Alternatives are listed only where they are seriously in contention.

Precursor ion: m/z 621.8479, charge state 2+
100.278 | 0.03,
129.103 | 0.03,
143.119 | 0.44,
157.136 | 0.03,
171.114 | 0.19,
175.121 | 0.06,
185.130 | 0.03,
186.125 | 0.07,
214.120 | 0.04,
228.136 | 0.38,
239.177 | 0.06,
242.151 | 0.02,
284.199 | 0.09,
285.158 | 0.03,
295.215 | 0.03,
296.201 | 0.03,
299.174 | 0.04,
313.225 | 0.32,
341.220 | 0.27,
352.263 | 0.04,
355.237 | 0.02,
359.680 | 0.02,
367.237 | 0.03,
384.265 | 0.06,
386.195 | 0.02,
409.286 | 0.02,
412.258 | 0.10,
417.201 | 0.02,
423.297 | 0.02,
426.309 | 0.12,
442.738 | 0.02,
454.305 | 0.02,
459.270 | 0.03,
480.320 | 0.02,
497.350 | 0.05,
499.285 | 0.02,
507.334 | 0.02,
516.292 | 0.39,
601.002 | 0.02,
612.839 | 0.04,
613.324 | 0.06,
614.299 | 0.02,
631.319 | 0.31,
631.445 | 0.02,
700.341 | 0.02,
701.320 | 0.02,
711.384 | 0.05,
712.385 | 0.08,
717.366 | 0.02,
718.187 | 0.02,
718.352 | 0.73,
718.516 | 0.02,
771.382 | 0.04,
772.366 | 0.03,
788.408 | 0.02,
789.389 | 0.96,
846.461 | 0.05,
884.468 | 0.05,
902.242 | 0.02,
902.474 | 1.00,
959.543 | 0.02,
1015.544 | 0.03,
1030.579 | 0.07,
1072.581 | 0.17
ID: GIGILASN(+0.98)GGNIR - 99%
Precursor error: +6.8 ppm
Share of listed intensity explained: 82%
Bond coverage: 9 of 12
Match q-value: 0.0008
Organism: Acididesulfobacillus acetoxydans
Observed mass: 1241.681 Da
Order taken from the database: G1-I2, G10-I12
Identified fragments:
175.121  y1 +R
459.270  y4 +GNI
516.292  y5 +G
631.319  y6 +N(+0.98)
718.352  y7 +S
359.680  y7^2
789.389  y8 +A
902.474  y9 +L
1072.581  y11 +GI
171.114  b2 +GI
228.136  b3 +G
341.220  b4 +I
454.305  b5 +L
700.341  y7-18
701.320  y7-17
771.382  y8-18
772.366  y8-17
386.195  y8-18^2
884.468  y9-18
442.738  y9-18^2
507.334  b6-18
143.119  a2
313.225  a4
426.309  a5
612.839  parent-18^2
157.136  LA-28 internal
185.130  LA internal
284.199  IGI internal
285.158  GNI internal
355.237  GILA internal

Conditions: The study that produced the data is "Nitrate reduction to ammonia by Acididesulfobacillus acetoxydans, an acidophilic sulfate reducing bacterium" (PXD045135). The sample was taken from Acididesulfobacillus acetoxydans. Sample conditions: strain: DSM 29876; material: cells; medium: anoxic basal medium with glycerol and yeast extract; time: mid-exponential phase; treatment: nitrate as electron acceptor (20 mM nitrate). The digesting enzyme was trypsin. Note that the data were acquired on Orbitrap Exploris 480 with HCD fragmentation.